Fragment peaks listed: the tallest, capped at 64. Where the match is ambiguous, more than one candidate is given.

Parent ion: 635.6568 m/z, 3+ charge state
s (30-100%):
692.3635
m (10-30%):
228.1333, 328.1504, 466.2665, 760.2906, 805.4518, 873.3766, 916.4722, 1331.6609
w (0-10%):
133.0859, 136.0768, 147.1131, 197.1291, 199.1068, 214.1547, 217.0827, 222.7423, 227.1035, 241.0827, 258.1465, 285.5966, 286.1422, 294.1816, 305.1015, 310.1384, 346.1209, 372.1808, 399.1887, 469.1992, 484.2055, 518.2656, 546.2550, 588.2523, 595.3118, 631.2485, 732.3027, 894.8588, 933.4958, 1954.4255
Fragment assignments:
147.1131  y1 +K
294.1816  y2 +F
466.2665  y4 +TA
595.3118  y5 +E
692.3635  y6 +P
805.4518  y7 +L
933.4958  y8 +Q
286.1422  b3 +N(+0.98)GI
631.2485  b6 +SEE
760.2906  b7 +E
873.3766  b8 +L
916.4722  y8-NH3
484.2055  b5-H2O
258.1465  a3
732.3027  a7
199.1068  internal-PE-CO
217.0827  internal-SE
227.1035  internal-PE
228.1333  internal-VQ
310.1384  internal-PET-H2O
328.1504  internal-PET
399.1887  internal-PETA
546.2550  internal-PETAF
Putative peptide: N(+0.98)GISEEELVQLPETAFK
How sure: 0.95
Not ruled out: none close
Calculated monoisotopic mass: 1903.9415 Da; Share of listed intensity explained: 76%; Bond coverage: 11 of 16; From protein: aldehyde dehydrogenase (NAD(+)) (SMACR_03754, A0A8S8ZIJ7); Measured neutral mass: 1903.949 Da; Order not fixed by the main ion series: N1-I3, S4-E6, T14-A15

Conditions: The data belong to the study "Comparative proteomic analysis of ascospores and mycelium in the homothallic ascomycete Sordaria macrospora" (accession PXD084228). The sample was obtained from Sordaria macrospora. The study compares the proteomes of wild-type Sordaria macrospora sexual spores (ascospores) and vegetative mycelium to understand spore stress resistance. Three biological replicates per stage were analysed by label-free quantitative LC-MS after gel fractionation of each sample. The sample: genotype: wild type; medium: SWG medium. The peptides come from proteins digested with trypsin. Instrument used: Q Exactive HF. Fragmentation used: HCD.